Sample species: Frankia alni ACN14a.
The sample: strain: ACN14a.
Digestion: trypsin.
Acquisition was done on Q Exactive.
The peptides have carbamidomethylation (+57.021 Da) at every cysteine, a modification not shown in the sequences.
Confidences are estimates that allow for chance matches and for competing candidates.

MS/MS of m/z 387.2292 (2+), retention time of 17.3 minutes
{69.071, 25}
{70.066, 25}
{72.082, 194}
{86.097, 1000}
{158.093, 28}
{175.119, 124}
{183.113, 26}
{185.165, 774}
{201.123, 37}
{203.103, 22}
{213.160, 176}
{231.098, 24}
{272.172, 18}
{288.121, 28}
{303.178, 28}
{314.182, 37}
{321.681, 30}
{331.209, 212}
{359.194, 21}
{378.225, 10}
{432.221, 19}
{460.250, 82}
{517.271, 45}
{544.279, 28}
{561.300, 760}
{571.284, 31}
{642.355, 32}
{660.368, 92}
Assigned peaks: 175.12 y1; 331.21 y3; 460.25 y4; 561.30 y5; 660.37 y6; 213.16 b2; 158.09 y1-NH3; 314.18 y3-NH3; 642.36 y6-H2O; 321.68 y6-H2O²⁺; 185.17 a2; 378.23 precursor-H2O²⁺; 183.11 internal-VT-H2O; 201.12 internal-VT; 203.10 internal-TE-CO; 231.10 internal-TE; 288.12 internal-TEG; 72.08 immonium V; 86.10 immonium L/I
Leading candidate: IVTEGVR
Estimated confidence: confident
Other candidates: none
Formula: C33H60N10O11 | Calculated monoisotopic mass: 772.4443 Da | Explained intensity: 94% | Bond coverage: 5 of 6 | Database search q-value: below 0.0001 | From protein: Polyribonucleotide nucleotidyltransferase (pnp, Q0RDT1) | Position in protein: 333-339 | Order taken from the database: G5-V6